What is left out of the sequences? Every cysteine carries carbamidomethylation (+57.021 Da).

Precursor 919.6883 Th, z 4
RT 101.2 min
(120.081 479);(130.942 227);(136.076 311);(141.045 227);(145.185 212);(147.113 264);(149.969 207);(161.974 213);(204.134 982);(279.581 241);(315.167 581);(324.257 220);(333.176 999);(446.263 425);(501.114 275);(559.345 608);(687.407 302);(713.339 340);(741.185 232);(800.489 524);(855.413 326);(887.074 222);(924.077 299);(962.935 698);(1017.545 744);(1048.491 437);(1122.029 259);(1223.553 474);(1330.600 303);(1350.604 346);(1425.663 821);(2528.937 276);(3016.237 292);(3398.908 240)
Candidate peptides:
1. YEQEEYKREGIPWTDIGFSDNTGCLQLIEGK | good, 90%
Calculated mass: 3674.7199 Da; Precursor mass error: +1.1 ppm; Backbone bonds with an ion: 10 of 30; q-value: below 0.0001; Protein's organism: Trichoplusia ni; Stretches of unproven order: Y1-I11, P12-D15, I16-T22, G23-C24
Interpreted peaks: imm(F) 120.081, imm(Y) 136.076, y_1+ 147.113, y_2+ 204.134, y_3-H2O+ 315.167, y_3+ 333.176, y_4+ 446.263, y_5+ 559.345, y_6+ 687.407, b_11++ 713.339, y_7+ 800.489, b_22+++ 887.074, b_15++ 962.935, y_9+ 1017.545, b_11+ 1425.663

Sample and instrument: Organism of origin: Trichoplusia ni. Sample conditions: strain: High Five cells; material: purified recombinant human UBR4/KCMF1/CALM1 complex with copurified insect proteins; extract: HisTrap affinity and size-exclusion purification. Peptides were generated by digestion with trypsin. MS2 spectra: HCD, acquired on Orbitrap Exploris 480.